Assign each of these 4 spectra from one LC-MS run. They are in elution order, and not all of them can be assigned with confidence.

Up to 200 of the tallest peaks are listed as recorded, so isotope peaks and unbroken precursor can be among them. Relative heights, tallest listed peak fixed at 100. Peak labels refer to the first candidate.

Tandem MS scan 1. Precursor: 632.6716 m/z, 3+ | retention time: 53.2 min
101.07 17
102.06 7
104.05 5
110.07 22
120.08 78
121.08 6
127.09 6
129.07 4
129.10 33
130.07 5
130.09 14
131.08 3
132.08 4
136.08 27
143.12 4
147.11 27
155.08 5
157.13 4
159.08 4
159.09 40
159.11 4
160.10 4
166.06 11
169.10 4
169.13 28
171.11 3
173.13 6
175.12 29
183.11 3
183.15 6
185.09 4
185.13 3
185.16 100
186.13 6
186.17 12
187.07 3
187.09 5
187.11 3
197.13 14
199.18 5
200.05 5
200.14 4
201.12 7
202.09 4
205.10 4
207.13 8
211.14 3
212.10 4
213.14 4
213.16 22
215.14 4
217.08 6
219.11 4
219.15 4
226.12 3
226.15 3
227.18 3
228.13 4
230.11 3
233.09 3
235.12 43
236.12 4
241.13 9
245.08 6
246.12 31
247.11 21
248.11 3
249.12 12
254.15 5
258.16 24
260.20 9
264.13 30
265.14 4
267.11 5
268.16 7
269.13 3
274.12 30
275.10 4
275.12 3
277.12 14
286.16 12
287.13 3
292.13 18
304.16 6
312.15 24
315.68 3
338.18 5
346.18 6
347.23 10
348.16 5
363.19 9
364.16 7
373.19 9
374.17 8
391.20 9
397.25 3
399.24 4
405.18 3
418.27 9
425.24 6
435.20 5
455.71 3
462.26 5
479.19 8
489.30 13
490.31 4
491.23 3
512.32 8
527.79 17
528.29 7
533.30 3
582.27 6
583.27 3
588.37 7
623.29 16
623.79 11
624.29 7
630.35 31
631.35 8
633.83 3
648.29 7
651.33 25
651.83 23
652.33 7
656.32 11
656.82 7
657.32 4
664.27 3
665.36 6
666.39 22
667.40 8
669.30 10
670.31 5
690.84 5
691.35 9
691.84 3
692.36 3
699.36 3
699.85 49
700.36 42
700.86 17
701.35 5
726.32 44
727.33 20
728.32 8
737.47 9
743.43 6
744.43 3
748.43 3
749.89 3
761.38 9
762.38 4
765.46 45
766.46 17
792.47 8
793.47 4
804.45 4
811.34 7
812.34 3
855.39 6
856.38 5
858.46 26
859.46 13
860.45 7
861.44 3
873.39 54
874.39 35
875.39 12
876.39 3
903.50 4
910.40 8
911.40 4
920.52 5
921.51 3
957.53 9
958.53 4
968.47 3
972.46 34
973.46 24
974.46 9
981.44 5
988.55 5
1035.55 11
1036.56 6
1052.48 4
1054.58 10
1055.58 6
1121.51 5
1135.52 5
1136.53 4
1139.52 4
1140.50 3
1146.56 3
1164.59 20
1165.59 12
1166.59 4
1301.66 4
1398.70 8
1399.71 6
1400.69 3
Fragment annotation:
147.11 y1+
260.20 y2+
347.23 y3+
418.27 y4+
489.30 y5+
588.37 y6+
792.47 y8+
920.52 y9+
1035.55 y10+
1164.59 y11+
1301.66 y12+
651.33 y12++
1398.70 y13+
699.85 y13++
213.16 b2+
399.24 b3+
129.10 y1-H2O+
130.09 y1-NH3+
201.12 y4-NH3++
903.50 y9-NH3+
690.84 y13-H2O++
185.16 a2+
212.10 internal AAS-H2O
230.11 internal AAS
364.16 internal PHE
479.19 internal PHEN[Deamidated]
664.27 internal PHEN[Deamidated]QG
101.07 imm. Q
102.06 imm. E
110.07 imm. H
120.08 imm. F
159.09 imm. W
121.08 imm. F M+1
160.10 imm. W M+1
186.17 a2+ M+1
490.31 y5+ M+1
651.83 y12++ M+1
652.33 y12++ M+2
700.36 y13++ M+1
700.86 y13++ M+2
701.35 y13++ M+3
793.47 y8+ M+1
1036.56 y10+ M+1
1165.59 y11+ M+1
1166.59 y11+ M+2
1399.71 y13+ M+1
Assignment: LVWVPHEN[Deamidated]QGFVAASIK
Probability correct: 0.95
Matched intensity: 34%
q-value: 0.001

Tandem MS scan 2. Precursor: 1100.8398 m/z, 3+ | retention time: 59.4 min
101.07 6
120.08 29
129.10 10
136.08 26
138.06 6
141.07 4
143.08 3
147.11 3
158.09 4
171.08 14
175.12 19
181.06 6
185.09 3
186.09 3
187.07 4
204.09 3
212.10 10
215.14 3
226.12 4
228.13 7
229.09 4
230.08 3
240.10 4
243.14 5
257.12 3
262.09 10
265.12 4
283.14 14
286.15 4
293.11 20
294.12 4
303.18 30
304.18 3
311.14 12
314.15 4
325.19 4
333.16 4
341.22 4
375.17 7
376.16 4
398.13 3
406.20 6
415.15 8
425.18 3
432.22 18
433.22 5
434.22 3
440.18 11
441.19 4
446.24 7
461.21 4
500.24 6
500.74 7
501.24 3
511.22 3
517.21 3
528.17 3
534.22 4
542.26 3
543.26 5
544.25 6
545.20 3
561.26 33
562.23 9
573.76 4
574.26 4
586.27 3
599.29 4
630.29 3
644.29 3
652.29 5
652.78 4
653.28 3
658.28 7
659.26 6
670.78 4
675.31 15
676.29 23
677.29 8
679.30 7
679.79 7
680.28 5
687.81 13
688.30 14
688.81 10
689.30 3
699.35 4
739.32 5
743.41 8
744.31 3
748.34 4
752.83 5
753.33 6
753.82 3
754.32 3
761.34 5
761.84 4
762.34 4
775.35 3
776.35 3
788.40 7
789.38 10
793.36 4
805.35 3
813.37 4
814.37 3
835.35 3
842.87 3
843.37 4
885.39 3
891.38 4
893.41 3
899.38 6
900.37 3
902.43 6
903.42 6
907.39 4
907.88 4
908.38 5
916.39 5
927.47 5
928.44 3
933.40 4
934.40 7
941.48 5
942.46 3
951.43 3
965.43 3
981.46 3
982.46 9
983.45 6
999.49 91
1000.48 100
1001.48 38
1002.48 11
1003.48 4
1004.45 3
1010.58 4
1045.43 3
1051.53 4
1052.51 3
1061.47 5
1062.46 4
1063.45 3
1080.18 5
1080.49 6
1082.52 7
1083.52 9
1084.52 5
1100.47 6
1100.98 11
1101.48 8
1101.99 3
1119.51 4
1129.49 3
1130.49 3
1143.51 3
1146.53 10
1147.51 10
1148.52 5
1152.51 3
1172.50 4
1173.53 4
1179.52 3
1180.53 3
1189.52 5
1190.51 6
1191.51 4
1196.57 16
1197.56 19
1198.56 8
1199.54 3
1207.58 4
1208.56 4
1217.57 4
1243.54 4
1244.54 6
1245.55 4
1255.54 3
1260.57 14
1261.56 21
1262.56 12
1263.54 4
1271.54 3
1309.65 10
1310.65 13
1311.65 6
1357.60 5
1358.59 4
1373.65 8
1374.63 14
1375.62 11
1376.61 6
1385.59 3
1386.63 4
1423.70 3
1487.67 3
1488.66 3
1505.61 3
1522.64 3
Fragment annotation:
175.12 y1+
303.18 y2+
432.22 y3+
561.26 y4+
675.31 y5+
788.40 y6+
902.43 y7+
999.49 y8+
500.24 y8++
1146.53 y9+
573.76 y9++
1260.57 y10+
1373.65 y11+
1000.48 y24+++
187.07 b2+
415.15 b4+
562.23 b5+
933.40 b8+
1061.47 b9+
1189.52 b10+
652.29 b11++
687.81 b12++
761.34 b13++
842.87 b14++
907.39 b15++
1199.54 b20++
158.09 y1-NH3+
286.15 y2-NH3+
543.26 y4-H2O+
658.28 y5-NH3+
885.39 y7-NH3+
982.46 y8-NH3+
1082.52 y9-CH4SO+
1129.49 y9-NH3+
1196.57 y10-CH4SO+
1243.54 y10-NH3+
1309.65 y11-CH4SO+
398.13 b4-NH3+
545.20 b5-NH3+
916.39 b8-NH3+
1172.50 b10-NH3+
586.27 b10-H2O++
1357.60 b12-NH3+
679.30 b12-NH3++
752.83 b13-NH3++
186.09 internal NA
212.10 internal PN
215.14 internal EI-CO
228.13 internal LN
229.09 internal NN
230.08 internal DN
243.14 internal EI
257.12 internal QQ
262.09 internal NM[Oxidation]
265.12 internal YE-CO
283.14 internal FY-CO
293.11 internal YE
311.14 internal FY
314.15 internal QNA
325.19 internal PNL
341.22 internal ILN
375.17 internal LNM[Oxidation]
376.16 internal NNF
406.20 internal YEI
440.18 internal FYE
461.21 internal QNAF
511.22 internal AFYE
101.07 imm. Q
120.08 imm. F
136.08 imm. Y
294.12 internal YE M+1
304.18 y2+ M+1
433.22 y3+ M+1
441.19 internal FYE M+1
500.74 y8++ M+1
652.78 b11++ M+1
679.79 b12-NH3++ M+1
688.30 b12++ M+1
688.81 b12++ M+2
689.30 b12++ M+3
753.33 b13-NH3++ M+1
761.84 b13++ M+1
843.37 b14++ M+1
907.88 b15++ M+1
908.38 b15++ M+2
934.40 b8+ M+1
1083.52 y9-CH4SO+ M+1
1084.52 y9-CH4SO+ M+2
1130.49 y9-NH3+ M+1
1190.51 b10+ M+1
1191.51 b10+ M+2
1244.54 y10-NH3+ M+1
1245.55 y10-NH3+ M+2
1310.65 y11-CH4SO+ M+1
1311.65 y11-CH4SO+ M+2
1358.59 b12-NH3+ M+1
Assignment: ADNNFNKEQQNAFYEILNM[Oxidation]PNLNEEQR with an M+1 precursor
Probability correct: 0.60
Lower-ranked matches: ADNNFNKEQQNAFYEILN[Deamidated]M[Oxidation]PNLNEEQR [0.15]; ADNNFNKEQQNAFYEILNM[Oxidation]PN[Deamidated]LNEEQR [0.05]; ADNNFNKEQQNAFYEILNM[Oxidation]PNLN[Deamidated]EEQR [0.05]; other [0.15]

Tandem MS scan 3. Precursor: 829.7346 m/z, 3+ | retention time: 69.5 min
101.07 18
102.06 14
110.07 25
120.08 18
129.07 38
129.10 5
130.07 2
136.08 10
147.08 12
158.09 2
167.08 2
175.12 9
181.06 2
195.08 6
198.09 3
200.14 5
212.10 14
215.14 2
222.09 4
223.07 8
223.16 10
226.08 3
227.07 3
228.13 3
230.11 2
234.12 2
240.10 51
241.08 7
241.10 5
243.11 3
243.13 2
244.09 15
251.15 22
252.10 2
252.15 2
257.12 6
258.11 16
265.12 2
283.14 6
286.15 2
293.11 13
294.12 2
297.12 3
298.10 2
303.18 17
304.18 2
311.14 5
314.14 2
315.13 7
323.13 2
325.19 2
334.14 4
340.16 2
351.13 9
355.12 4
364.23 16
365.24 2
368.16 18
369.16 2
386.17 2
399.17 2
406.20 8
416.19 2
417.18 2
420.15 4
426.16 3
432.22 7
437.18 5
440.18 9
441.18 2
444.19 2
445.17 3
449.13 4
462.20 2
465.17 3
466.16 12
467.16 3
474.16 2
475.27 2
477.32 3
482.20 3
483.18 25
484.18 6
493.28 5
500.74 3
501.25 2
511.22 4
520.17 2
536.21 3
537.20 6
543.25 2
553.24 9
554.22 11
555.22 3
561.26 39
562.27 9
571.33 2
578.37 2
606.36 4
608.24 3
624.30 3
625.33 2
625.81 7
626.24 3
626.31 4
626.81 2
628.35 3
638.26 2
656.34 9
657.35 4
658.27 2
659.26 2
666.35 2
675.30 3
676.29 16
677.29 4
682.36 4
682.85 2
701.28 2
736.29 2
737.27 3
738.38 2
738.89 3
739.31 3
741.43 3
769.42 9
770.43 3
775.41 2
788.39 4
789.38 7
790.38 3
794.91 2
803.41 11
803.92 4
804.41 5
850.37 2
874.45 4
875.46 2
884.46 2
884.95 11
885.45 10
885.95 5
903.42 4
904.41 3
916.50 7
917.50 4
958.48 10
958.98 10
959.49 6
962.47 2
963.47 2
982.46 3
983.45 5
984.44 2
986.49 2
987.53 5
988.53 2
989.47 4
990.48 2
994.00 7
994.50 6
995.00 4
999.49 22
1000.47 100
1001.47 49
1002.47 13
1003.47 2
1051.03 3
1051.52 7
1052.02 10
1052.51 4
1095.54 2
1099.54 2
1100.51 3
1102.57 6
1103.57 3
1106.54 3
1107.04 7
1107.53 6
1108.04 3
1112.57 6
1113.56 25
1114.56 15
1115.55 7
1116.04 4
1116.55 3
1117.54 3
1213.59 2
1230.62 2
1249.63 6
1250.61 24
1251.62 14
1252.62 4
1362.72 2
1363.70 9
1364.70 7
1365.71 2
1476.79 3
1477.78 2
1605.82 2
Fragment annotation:
175.12 y1+
303.18 y2+
432.22 y3+
561.26 y4+
676.29 y5+
789.38 y6+
903.42 y7+
1000.47 y8+
500.74 y8++
1113.56 y9+
1250.61 y10+
625.81 y10++
1363.70 y11+
682.36 y11++
1476.79 y12+
738.89 y12++
1605.82 y13+
803.41 y13++
884.95 y14++
958.48 y15++
994.00 y16++
1051.03 y17++
258.11 b2+
386.17 b3+
158.09 y1-NH3+
286.15 y2-NH3+
543.25 y4-H2O+
659.26 y5-NH3+
982.46 y8-H2O+
983.45 y8-NH3+
1095.54 y9-H2O+
794.91 y13-NH3++
1106.54 y18-NH3++
240.10 b2-H2O+
241.08 b2-NH3+
368.16 b3-H2O+
482.20 b4-H2O+
483.18 b4-NH3+
553.24 b5-H2O+
554.22 b5-NH3+
701.28 b6-NH3+
102.06 a1+
230.11 a2+
200.14 internal NL-CO
212.10 internal PN
215.14 internal EI-CO
223.16 internal LH-CO
228.13 internal NL
243.11 internal QN
243.13 internal EI
251.15 internal LH
257.12 internal QQ
265.12 internal YE-CO
283.14 internal FY-CO
293.11 internal YE
311.14 internal FY
325.19 internal LPN
364.23 internal ILH
406.20 internal YEI
440.18 internal FYE
477.32 internal ILHL
493.28 internal EILH
511.22 internal AFYE
101.07 imm. Q
110.07 imm. H
120.08 imm. F
136.08 imm. Y
241.10 b2-H2O+ M+1
252.15 internal LH M+1
294.12 internal YE M+1
304.18 y2+ M+1
365.24 internal ILH M+1
369.16 b3-H2O+ M+1
441.18 internal FYE M+1
484.18 b4-NH3+ M+1
501.25 y8++ M+1
555.22 b5-NH3+ M+1
562.27 y4+ M+1
626.31 y10++ M+1
626.81 y10++ M+2
677.29 y5+ M+1
682.85 y11++ M+1
790.38 y6+ M+1
803.92 y13++ M+1
804.41 y13++ M+2
885.45 y14++ M+1
885.95 y14++ M+2
958.98 y15++ M+1
959.49 y15++ M+2
984.44 y8-NH3+ M+1
994.50 y16++ M+1
995.00 y16++ M+2
1001.47 y8+ M+1
1002.47 y8+ M+2
1003.47 y8+ M+3
1107.04 y18-NH3++ M+1
1107.53 y18-NH3++ M+2
1108.04 y18-NH3++ M+3
1114.56 y9+ M+1
1115.55 y9+ M+2
1116.55 y9+ M+3
1251.62 y10+ M+1
1252.62 y10+ M+2
1364.70 y11+ M+1
1365.71 y11+ M+2
1477.78 y12+ M+1
Assignment: EQQNAFYEILHLPNLN[Deamidated]EEQR with an M+1 precursor
Probability correct: 0.55
Lower-ranked matches: EQQN[Deamidated]AFYEILHLPNLN[Deamidated]EEQR [0.35]

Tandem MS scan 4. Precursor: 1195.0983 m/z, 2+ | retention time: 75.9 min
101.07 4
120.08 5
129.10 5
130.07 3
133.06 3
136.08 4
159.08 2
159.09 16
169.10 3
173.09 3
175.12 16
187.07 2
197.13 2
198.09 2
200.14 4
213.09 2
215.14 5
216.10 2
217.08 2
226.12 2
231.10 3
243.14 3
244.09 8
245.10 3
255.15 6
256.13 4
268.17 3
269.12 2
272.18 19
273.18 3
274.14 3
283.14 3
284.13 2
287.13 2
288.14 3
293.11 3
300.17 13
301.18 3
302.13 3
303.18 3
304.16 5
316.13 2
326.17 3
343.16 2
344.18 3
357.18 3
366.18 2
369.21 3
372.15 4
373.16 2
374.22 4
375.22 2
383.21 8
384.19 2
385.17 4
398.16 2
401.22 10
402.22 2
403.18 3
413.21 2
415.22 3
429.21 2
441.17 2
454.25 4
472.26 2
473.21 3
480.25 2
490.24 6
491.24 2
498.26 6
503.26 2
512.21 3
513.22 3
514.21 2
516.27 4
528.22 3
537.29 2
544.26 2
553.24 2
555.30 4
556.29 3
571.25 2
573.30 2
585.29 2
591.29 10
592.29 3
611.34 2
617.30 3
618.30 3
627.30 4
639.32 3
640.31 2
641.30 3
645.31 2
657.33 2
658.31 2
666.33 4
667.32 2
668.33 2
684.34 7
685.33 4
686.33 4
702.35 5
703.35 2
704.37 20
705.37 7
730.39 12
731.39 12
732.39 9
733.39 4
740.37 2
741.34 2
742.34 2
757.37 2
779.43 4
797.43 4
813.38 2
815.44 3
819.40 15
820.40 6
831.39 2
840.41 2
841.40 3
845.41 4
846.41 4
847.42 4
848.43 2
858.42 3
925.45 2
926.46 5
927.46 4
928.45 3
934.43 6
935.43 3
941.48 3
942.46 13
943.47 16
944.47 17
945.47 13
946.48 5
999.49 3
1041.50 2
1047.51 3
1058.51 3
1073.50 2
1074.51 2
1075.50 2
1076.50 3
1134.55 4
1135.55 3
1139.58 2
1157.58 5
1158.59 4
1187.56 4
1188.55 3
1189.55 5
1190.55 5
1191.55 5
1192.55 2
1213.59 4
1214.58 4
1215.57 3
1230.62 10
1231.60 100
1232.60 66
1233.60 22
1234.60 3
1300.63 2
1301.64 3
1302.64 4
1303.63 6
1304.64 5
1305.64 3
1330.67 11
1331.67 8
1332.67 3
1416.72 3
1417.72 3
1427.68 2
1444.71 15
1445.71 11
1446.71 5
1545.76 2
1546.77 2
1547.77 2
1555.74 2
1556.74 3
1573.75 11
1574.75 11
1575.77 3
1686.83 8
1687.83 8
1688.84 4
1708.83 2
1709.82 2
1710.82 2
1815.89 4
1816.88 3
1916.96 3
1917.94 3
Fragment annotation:
175.12 y1+
304.16 y2+
490.24 y3+
591.29 y4+
704.37 y5+
819.40 y6+
934.43 y7+
1047.51 y8+
1134.55 y9+
1231.60 y10+
1330.67 y11+
1444.71 y12+
1573.75 y13+
1686.83 y14+
1815.89 y15+
300.17 b2+
401.22 b3+
472.26 b4+
573.30 b5+
702.35 b6+
815.44 b7+
944.47 b8+
1058.51 b9+
1157.58 b10+
287.13 y2-NH3+
473.21 y3-NH3+
1213.59 y10-H2O+
1427.68 y12-NH3+
1555.74 y13-H2O+
383.21 b3-H2O+
454.25 b4-H2O+
555.30 b5-H2O+
684.34 b6-H2O+
797.43 b7-H2O+
926.46 b8-H2O+
1139.58 b10-H2O+
272.18 a2+
173.09 internal TA
197.13 internal VP
213.09 internal TE-H2O
215.14 internal LT
216.10 internal EN-CO
231.10 internal TE
243.14 internal EL
244.09 internal EN
256.13 internal TAT-H2O
274.14 internal TAT
284.13 internal ATE-H2O
288.14 internal TW
302.13 internal ATE
316.13 internal WE
326.17 internal TEL-H2O
343.16 internal ENV
344.18 internal TEL
357.18 internal LEN
403.18 internal TATE
413.21 internal PSLN[Deamidated]
415.22 internal ATEL
159.09 imm. W
245.10 internal EN M+1
273.18 a2+ M+1
301.18 b2+ M+1
402.22 b3+ M+1
491.24 y3+ M+1
592.29 y4+ M+1
685.33 b6-H2O+ M+1
703.35 b6+ M+1
705.37 y5+ M+1
820.40 y6+ M+1
927.46 b8-H2O+ M+1
935.43 y7+ M+1
945.47 b8+ M+1
946.48 b8+ M+2
1135.55 y9+ M+1
1214.58 y10-H2O+ M+1
1215.57 y10-H2O+ M+2
1232.60 y10+ M+1
1233.60 y10+ M+2
1234.60 y10+ M+3
1331.67 y11+ M+1
1332.67 y11+ M+2
1445.71 y12+ M+1
1446.71 y12+ M+2
1556.74 y13-H2O+ M+1
1574.75 y13+ M+1
1575.77 y13+ M+2
1687.83 y14+ M+1
1688.84 y14+ M+2
1816.88 y15+ M+1
Assignment: WLTATELENVPSLN[Deamidated]DITWER with an M+1 precursor
Probability correct: 0.90
Matched intensity: 63%

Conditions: Sample: Drosophila melanogaster. The study asks how piRNA precursors from dual-strand clusters in Drosophila ovaries are exported from the nucleus, and identifies Bootlegger and Nxf3 as required factors. Nxf3 was immunoprecipitated from wild-type ovaries and its co-purifying proteins were identified by mass spectrometry. Recorded for this sample: strain: w1118; material: ovary; genotype: wild type (control); time: 3-5 days old; treatment: Nxf3 immunoprecipitation; extract: anti-Nxf3 immunoprecipitate, on-bead trypsin digest. Digestion was done with trypsin. MS2 spectra: HCD, acquired on Q Exactive HF.